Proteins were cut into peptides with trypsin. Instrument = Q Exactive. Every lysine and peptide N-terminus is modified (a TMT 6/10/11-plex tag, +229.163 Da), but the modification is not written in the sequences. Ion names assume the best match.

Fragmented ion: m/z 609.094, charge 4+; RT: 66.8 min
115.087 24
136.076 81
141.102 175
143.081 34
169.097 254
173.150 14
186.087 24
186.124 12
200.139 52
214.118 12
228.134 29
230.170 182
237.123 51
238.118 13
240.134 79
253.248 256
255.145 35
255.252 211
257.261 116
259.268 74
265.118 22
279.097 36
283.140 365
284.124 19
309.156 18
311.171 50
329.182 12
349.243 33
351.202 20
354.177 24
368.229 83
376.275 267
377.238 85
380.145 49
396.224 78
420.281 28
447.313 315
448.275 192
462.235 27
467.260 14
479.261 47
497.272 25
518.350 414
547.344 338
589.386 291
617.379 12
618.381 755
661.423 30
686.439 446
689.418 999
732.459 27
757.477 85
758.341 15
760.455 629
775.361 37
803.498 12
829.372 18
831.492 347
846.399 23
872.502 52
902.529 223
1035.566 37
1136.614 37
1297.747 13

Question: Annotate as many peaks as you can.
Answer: 376.275 y1 | 447.313 y2 | 518.350 y3 | 589.386 y4 | 686.439 y5 | 757.477 y6 | 872.502 y7 | 1035.566 y8 | 1136.614 y9 | 377.238 b1 | 448.275 b2 | 547.344 b3 | 618.381 b4 | 689.418 b5 | 760.455 b6 | 831.492 b7 | 902.529 b8 | 1297.747 b12 | 349.243 a1 | 420.281 a2 | 661.423 a5 | 732.459 a6 | 803.498 a7 | 115.087 internal AA-CO | 141.102 internal AP-CO | 143.081 internal AA | 169.097 internal AP | 186.087 internal AN | 200.139 internal NI-CO | 214.118 internal AAA | 228.134 internal NI | 237.123 internal TY-CO | 240.134 internal AAP | 265.118 internal TY | 279.097 internal YD | 283.140 internal PAN | 284.124 internal DAP | 311.171 internal AAAP | 329.182 internal NIT | 354.177 internal APAN | 380.145 internal TYD | 396.224 internal PANI | 497.272 internal PANIT | 136.076 immonium Y | 230.170 tag ion

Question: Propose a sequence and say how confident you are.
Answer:
- FAVAAAAAPANITYDAPAAAK: near certain

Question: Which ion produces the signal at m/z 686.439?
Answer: m/z 686.439 is assigned as y5, that is, the last 5 residues (PAAAK), charge 1+.

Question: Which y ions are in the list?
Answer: y1, y2, y3, y4, y5, y6, y7, y8 and y9.

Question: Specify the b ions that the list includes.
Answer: b1, b2, b3, b4, b5, b6, b7, b8 and b12.

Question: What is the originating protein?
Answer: 60S acidic ribosomal protein P0 (KIW84_021144, A0A9D4Y705, Pisum sativum), residues 278 to 298.